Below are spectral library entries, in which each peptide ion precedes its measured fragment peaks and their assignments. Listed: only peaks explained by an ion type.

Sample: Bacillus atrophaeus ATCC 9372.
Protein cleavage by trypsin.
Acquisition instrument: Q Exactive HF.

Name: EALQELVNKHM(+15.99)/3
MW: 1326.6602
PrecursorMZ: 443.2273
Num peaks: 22
101.071 22 Imm-Q
102.055 23 a_1
110.071 25 Imm-H
166.053 31 y_1
173.091 31 a_2
183.076 28 b_2-H2O
242.149 34 int. LQ
258.108 22 int. QE
296.160 15 b_3-H2O
303.112 53 y_2
322.663 17 y_5(2+)
371.191 21 int. LQE
379.204 19 y_6(2+)
431.206 17 y_3
434.719 30 y_7-H2O(2+)
498.750 42 y_8-H2O(2+)
499.243 100 y_8-NH3(2+)
507.753 14 y_8(2+)
545.249 60 y_4
644.317 39 y_5
757.397 21 y_6
886.436 17 y_7
Confidence in the match: high

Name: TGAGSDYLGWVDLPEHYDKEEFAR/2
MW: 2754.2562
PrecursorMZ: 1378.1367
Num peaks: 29
471.186 6 b_6-H2O
522.265 12 y_4
634.246 13 b_7-H2O
651.303 7 y_5
747.330 13 b_8-H2O
765.342 11 b_8
779.409 40 y_6
804.347 13 b_9-H2O
894.429 18 y_7
990.427 9 b_10-H2O
995.961 7 y_16(2+)
996.462 12 y_16(2+) isotope
1008.426 11 b_10
1057.476 15 y_8
1089.500 7 b_11-H2O
1134.029 20 y_18(2+)
1194.555 31 y_9
1222.529 16 b_12
1335.628 10 b_13
1369.114 18 p-H2O(2+)
1420.646 100 y_11
1533.734 63 y_12
1648.752 44 y_13
1698.772 9 b_16
1747.806 31 y_14
1933.866 8 y_15
1934.866 11 y_15 isotope
1976.834 10 b_18
1990.916 37 y_16
Confidence in the match: high

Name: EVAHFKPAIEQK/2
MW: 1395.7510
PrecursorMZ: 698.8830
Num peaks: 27
101.070 15 Imm-Q
110.071 53 Imm-H
129.102 52 y_1-H2O
147.112 24 y_1
201.124 37 a_2
209.103 24 int. AH
229.119 18 b_2
257.161 38 y_2-H2O
258.144 56 y_2-NH3
275.170 43 y_2
386.203 33 y_3-H2O
404.210 17 y_3
409.219 31 a_4
419.203 25 b_4-H2O
437.212 46 b_4
549.312 41 y_9(2+)
556.284 23 a_5
584.281 48 b_5
584.823 32 y_10(2+)
685.387 100 y_6
689.875 82 p-H2O(2+)
712.371 16 b_6
813.476 57 y_7
960.547 79 y_8
993.552 20 b_9
1104.591 21 b_10-H2O
1122.586 28 b_10
Confidence in the match: high